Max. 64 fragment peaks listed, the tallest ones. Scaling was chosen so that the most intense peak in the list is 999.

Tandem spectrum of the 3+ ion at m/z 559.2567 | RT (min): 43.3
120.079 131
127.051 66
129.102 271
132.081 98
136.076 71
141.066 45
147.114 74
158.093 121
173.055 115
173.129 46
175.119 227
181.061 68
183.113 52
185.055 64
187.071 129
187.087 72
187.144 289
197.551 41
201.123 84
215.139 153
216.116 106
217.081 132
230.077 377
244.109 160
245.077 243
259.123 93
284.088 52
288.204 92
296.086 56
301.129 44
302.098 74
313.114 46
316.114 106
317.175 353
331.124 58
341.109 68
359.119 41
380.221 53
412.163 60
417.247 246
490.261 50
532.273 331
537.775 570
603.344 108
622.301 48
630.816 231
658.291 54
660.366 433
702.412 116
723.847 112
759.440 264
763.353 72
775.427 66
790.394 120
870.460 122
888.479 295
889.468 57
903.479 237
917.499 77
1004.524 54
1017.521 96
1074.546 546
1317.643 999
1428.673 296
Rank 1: GGDEGWGEEVKDLER (0.99)
Molecular formula: C70H106N20O28 | Matched intensity: 64% | Cleavages seen: 11 of 14 | From protein: Uncharacterized protein (SMACR_00375, A0A8S8ZR88) | Organism: Sordaria macrospora | Observed mass: 1674.748 Da
Identified fragments: {"1317.643": "y11", "537.775": "y9++", "1074.546": "y9", "660.366": "y5", "230.077": "b3", "532.273": "y4", "1428.673": "y12-H2O", "888.479": "y7", "759.440": "y6", "417.247": "y3", "245.077": "int(DE)", "630.816": "y10++", "175.119": "y1", "244.109": "int(GW)", "217.081": "int(DE-CO)", "187.071": "int(EG)", "158.093": "y1-NH3", "173.055": "int(GD)", "723.847": "y12++", "316.114": "int(GEE)", "1017.521": "y8", "302.098": "int(GDE)", "341.109": "b4-H2O", "331.124": "a4", "380.221": "y6++", "284.088": "int(GDE-H2O)", "622.301": "y10-NH3++", "301.129": "int(GWG)", "359.119": "b4"}

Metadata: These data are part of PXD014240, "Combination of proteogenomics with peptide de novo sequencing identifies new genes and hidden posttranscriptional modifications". In terms of species, the sample is from Sordaria macrospora. Recorded for this sample: strain: R19027 (wild type); genotype: wild type; genome: PRJNA391581; material: mycelium; time: 7 days; medium: BMM liquid medium; method: trypsin digestion, pH 8. Peptides were produced with trypsin as the protease.